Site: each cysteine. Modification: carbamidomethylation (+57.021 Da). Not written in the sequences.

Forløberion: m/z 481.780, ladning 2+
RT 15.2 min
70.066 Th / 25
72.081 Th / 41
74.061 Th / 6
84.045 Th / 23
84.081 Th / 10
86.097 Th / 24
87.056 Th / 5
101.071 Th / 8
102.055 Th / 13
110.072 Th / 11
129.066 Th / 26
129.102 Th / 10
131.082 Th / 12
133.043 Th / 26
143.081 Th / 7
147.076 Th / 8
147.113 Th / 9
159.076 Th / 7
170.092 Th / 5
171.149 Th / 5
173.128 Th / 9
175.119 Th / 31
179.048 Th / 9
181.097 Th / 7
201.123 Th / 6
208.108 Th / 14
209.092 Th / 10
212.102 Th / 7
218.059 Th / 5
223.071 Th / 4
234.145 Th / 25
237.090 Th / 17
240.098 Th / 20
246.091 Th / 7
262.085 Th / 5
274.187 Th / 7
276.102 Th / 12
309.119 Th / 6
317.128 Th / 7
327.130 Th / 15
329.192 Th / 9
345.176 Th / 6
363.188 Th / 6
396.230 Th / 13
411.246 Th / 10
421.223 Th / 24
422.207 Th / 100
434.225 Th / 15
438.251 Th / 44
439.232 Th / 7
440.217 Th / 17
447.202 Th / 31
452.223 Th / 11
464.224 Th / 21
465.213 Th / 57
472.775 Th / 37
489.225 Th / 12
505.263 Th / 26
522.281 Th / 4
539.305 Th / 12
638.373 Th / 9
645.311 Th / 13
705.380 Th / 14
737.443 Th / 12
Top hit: QPVVQHVR
Confidence: high, 99%
Modifications: none
Precursor neutral mass: 961.545 Da
Order taken from the database: Q1-P2
Labelled peaks: y1 +R 175.119 | y2 +V 274.187 | y3 +H 411.246 | y4 +Q 539.305 | y5 +V 638.373 | y6 +V 737.443 | y4-NH3 522.281 | b2-H2O 208.108 | b2-NH3 209.092 | a1 101.071 | precursor-H2O 2+ 472.775 | imm P 70.066 | imm V 72.081 | imm Q-NH3 84.045 | imm H 110.072

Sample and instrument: The peptides result from digestion with trypsin. Instrument: Q Exactive, HCD.